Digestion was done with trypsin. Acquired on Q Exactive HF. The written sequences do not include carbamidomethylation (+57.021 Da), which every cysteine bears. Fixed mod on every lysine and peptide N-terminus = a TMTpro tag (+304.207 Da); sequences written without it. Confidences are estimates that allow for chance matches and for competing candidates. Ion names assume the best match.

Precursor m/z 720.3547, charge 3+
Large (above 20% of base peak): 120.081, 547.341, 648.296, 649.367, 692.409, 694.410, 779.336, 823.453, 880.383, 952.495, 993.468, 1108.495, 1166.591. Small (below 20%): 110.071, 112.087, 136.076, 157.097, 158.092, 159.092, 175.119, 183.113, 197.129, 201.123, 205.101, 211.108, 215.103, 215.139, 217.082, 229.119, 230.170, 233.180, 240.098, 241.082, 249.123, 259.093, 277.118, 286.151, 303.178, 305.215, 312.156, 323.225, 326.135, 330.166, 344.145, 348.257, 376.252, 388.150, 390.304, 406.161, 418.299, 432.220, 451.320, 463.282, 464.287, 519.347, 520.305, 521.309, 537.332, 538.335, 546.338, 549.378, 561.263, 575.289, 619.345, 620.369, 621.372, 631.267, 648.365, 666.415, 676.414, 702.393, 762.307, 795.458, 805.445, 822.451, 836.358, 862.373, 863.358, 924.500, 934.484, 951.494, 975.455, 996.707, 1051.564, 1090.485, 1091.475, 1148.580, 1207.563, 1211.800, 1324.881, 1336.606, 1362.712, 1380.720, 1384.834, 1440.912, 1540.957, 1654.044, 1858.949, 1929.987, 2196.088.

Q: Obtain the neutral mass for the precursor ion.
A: In daltons, 2158.042, from (m/z − 1.00728) × 3.

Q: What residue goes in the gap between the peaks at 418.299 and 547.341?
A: The spacing comes out at 129.042. That corresponds to glutamate (E), residue mass 129.043.

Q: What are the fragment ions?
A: 880.383 [y7] | 952.495 [b5] | 823.453 [b4] | 1166.591 [b7] | 694.410 [b3] | 779.336 [y6] | 547.341 [b2] | 1108.495 [y9] | 648.296 [y5] | 120.081 [imm F] | 993.468 [y8] | 418.299 [b1] | 303.178 [y2] | 175.119 [y1] | 201.123 [internal EV-CO] | 1051.564 [b6] | 432.220 [y3] | 561.263 [y4] | 305.215 [whole tag] | 924.500 [a5] | 1207.563 [y10] | 259.093 [internal EE] | 277.118 [internal EF] | 795.458 [a4] | 312.156 [internal DIT-H2O] | 241.082 [internal EE-H2O] | 862.373 [y7-H2O] | 666.415 [a3] | 330.166 [internal DIT] | 286.151 [y2-NH3] | 215.103 [internal VD] | 326.135 [internal EVD-H2O] | 406.161 [internal EFE] | 215.139 [internal IT] | 1090.485 [y9-H2O] | 934.484 [b5-H2O] | 390.304 [a1] | 863.358 [y7-NH3] | 1148.580 [b7-H2O] | 975.455 [y8-H2O] | 1380.720 [b9] | 1336.606 [y11] | 1362.712 [b9-H2O] | 1091.475 [y9-NH3] | 229.119 [internal EV] | 211.108 [internal EV-H2O] | 158.092 [y1-NH3] | 631.267 [y5-NH3] | 197.129 [internal IT-H2O] | 344.145 [internal EVD] | 217.082 [internal SE] | 388.150 [internal EFE-H2O] | 249.123 [internal EF-CO] | 805.445 [b4-H2O] | 519.347 [a2] | 112.087 [imm R-NH3] | 762.307 [y6-NH3]

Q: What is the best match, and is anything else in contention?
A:
1. IEFEEVDITMSEEQR, very high, 99%